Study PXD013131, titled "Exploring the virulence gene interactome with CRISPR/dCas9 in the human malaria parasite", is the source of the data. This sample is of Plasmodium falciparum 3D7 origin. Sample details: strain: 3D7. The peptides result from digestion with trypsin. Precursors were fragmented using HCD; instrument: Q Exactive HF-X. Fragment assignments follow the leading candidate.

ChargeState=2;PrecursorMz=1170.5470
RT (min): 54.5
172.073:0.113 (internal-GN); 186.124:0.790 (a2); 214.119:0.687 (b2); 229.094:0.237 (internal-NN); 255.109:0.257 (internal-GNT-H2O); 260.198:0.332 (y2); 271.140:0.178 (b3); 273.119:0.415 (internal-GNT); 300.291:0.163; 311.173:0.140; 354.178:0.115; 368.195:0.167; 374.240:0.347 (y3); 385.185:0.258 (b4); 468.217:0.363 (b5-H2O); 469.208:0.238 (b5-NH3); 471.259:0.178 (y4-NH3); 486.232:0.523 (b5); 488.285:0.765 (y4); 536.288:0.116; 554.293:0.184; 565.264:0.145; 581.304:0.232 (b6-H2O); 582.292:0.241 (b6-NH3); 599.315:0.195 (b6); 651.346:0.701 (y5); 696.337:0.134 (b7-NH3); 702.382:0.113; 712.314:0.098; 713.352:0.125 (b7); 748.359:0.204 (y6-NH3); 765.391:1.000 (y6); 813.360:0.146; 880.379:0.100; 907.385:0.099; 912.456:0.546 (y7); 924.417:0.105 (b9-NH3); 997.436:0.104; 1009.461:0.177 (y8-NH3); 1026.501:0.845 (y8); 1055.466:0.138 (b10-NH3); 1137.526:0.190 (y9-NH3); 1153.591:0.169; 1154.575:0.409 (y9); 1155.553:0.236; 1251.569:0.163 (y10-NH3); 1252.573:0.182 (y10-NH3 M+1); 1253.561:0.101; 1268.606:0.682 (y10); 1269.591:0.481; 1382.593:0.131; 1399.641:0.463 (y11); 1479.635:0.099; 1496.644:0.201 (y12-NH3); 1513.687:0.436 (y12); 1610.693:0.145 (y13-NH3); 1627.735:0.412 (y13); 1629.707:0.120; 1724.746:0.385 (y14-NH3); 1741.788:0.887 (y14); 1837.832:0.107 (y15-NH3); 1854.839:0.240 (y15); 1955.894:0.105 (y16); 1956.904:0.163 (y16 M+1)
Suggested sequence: NVGNTINNNMNQNFNYNNIK - 0.99
Modified residues: none
Formula: C97H150N32O34S
Calculated mass: 2339.0713 Da
Precursor error: +3.5 ppm
Intensity explained: 84%
Protein: RNA-binding protein, putative (PF3D7_1110400, Q8IIQ7)
Position in protein: 331-350
Species: Plasmodium falciparum
Residues whose order the peaks leave open: N1-V2, I19-K20